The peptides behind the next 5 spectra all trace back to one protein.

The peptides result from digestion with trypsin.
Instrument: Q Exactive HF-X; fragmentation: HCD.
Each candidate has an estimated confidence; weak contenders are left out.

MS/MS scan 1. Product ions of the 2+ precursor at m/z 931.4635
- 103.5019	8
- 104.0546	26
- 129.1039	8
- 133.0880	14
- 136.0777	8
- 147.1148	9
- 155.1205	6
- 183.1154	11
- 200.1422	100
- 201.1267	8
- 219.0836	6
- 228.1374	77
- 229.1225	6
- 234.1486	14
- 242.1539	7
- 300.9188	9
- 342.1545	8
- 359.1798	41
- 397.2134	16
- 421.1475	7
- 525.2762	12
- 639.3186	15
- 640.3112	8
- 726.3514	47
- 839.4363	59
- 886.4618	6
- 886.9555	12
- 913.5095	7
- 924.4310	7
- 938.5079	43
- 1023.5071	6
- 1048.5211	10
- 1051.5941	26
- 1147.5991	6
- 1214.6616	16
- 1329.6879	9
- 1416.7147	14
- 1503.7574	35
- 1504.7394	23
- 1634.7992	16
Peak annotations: y1 at 147.1148, y2 at 234.1486, y3 at 397.2134, y4 at 525.2762, y5 at 639.3186, y6 at 726.3514, y7 at 839.4363, y8 at 938.5079, y9 at 1051.5941, y10 at 1214.6616, y11 at 1329.6879, y12 at 1416.7147, y13 at 1503.7574, y14 at 1634.7992, b2 at 228.1374, b3 at 359.1798, b8 at 924.4310, y1-H2O at 129.1039, b3-NH3 at 342.1545, a2 at 200.1422, LS-H2O internal at 183.1154, LS internal at 201.1267, MS internal at 219.0836, MSSD internal at 421.1475, M immonium at 104.0546, Y immonium at 136.0777
Possible peptides:
1. NLMSSDYLVLSNQYSK: secure, 99%

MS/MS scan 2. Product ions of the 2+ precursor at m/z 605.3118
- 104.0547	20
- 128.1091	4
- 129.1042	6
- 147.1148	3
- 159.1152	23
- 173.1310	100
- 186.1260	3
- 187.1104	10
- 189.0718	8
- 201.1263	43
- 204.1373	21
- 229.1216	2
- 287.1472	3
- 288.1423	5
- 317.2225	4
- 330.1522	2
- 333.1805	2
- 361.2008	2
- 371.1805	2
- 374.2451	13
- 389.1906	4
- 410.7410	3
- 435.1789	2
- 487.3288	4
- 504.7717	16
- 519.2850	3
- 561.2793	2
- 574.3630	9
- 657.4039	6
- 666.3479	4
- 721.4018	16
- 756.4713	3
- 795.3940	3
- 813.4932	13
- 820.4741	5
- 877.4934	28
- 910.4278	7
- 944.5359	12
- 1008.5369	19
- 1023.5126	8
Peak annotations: y1 at 147.1148, y2 at 204.1373, y3 at 333.1805, y5 at 519.2850, y6 at 666.3479, y7 at 795.3940, y8 at 910.4278, y9 at 1023.5126, b2 at 187.1104, y1-H2O at 129.1042, y2-H2O at 186.1260, a2 at 159.1152
Possible peptides:
1. SVLDEFSVEGK: secure, 99%
Looks chimeric with: SIMGVM[Oxidation]SLGIGK (2+, m/z 604.83): b2 at 201.1263, y3 at 317.2225, y4 at 374.2451, b4 at 389.1906, y5 at 487.3288, y6 at 574.3630, y7 at 721.4018, y8 at 820.4741, y9 at 877.4934, y10 at 1008.5369

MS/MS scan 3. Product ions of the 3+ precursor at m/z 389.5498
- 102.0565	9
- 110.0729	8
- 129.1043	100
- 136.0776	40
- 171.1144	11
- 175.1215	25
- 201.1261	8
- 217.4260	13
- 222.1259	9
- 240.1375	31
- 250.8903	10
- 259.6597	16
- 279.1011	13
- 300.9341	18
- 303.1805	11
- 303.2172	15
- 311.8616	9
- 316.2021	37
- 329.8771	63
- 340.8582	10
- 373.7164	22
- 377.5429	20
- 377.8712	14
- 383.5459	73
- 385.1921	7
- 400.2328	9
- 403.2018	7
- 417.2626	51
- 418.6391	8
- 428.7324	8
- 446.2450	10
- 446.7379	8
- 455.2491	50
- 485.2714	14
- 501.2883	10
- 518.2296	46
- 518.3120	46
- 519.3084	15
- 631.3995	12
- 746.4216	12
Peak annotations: y1 at 175.1215, y2 at 303.2172, y3 at 417.2626, y4 at 518.3120, y4^2 at 259.6597, y5 at 631.3995, y5^2 at 316.2021, y6 at 746.4216, y6^2 at 373.7164, y7^2 at 455.2491, y3-NH3 at 400.2328, y4-NH3 at 501.2883, y7-H2O^2 at 446.2450, y7-NH3^2 at 446.7379, b2-H2O at 240.1375, b3-H2O at 403.2018, b4-H2O at 518.2296, a1 at 102.0565, prec-H2O^3 at 383.5459, YD internal at 279.1011, Y immonium at 136.0776
Possible peptides:
1. EKYDLTNKR: secure, 99%

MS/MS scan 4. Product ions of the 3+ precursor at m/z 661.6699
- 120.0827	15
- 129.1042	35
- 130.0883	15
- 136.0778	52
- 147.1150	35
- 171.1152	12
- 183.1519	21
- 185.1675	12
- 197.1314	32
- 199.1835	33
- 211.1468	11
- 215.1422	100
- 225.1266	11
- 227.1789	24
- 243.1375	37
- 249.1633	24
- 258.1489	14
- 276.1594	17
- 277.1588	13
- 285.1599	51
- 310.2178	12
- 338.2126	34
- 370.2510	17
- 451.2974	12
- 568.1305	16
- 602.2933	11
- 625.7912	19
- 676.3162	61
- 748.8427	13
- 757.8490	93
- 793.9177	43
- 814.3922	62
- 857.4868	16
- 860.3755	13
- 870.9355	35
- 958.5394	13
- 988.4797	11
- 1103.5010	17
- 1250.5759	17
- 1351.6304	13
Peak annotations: y1 at 147.1150, y2 at 276.1594, y4 at 602.2933, y6 at 860.3755, y7 at 988.4797, y8 at 1103.5010, y9 at 1250.5759, y9^2 at 625.7912, y10 at 1351.6304, y10^2 at 676.3162, y11^2 at 757.8490, y12^2 at 814.3922, y13^2 at 870.9355, b2 at 243.1375, y1-H2O at 129.1042, y1-NH3 at 130.0883, y2-H2O at 258.1489, y11-H2O^2 at 748.8427, b2-H2O at 225.1266, b3-H2O at 338.2126, b4-H2O at 451.2974, a2 at 215.1422, II-CO internal at 199.1835, II internal at 227.1789, LY-CO internal at 249.1633, LY internal at 277.1588, F immonium at 120.0827, Y immonium at 136.0778
Possible peptides:
1. EIILYTFDKEEYYEK: secure, 99%

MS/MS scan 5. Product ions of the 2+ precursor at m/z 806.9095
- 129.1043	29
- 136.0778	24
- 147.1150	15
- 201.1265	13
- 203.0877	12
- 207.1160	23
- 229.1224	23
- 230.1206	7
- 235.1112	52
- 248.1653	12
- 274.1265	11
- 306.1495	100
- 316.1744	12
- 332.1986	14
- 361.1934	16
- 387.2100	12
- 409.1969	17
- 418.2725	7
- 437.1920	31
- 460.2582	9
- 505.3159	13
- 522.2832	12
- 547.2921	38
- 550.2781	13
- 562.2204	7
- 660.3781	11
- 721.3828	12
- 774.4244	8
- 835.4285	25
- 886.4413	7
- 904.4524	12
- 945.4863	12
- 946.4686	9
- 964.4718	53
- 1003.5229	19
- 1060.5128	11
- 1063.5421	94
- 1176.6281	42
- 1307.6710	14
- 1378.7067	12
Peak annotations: y1 at 147.1150, y2 at 248.1653, y4 at 418.2725, y7 at 721.3828, y7^2 at 361.1934, y8 at 835.4285, y9 at 964.4718, y10 at 1063.5421, y11 at 1176.6281, y12 at 1307.6710, y13 at 1378.7067, b2 at 235.1112, b3 at 306.1495, b4 at 437.1920, b5 at 550.2781, y1-H2O at 129.1043, y9-H2O at 946.4686, a2 at 207.1160, a4 at 409.1969, a5 at 522.2832, VE-CO internal at 201.1265, AM internal at 203.0877, VE internal at 229.1224, AAM internal at 274.1265, AMI internal at 316.1744, AAMI internal at 387.2100, Y immonium at 136.0778
Possible peptides:
1. YAAMIVENSESGITK: secure, 99%
Looks chimeric with: KLPEGYDTVLDEDGNNISQGQK (3+, m/z 807.41): y3 at 332.1986, y4 at 460.2582, y5 at 547.2921, y6 at 660.3781, y7 at 774.4244, b8 at 904.4524, y9 at 945.4863, b9 at 1003.5229, y10 at 1060.5128

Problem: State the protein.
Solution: Glycosyl transferase family 1 domain-containing protein (CNY62_04685, A0A1D2LXV5, Brochothrix thermosphacta).

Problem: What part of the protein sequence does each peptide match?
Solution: NLMSSDYLVLSNQYSK (154-169), EKYDLTNKR (208-216), EIILYTFDKEEYYEK (308-322), SVLDEFSVEGK (832-842), YAAMIVENSESGITK (843-857).

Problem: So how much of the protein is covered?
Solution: That is 66 of 891 residues, so 7%.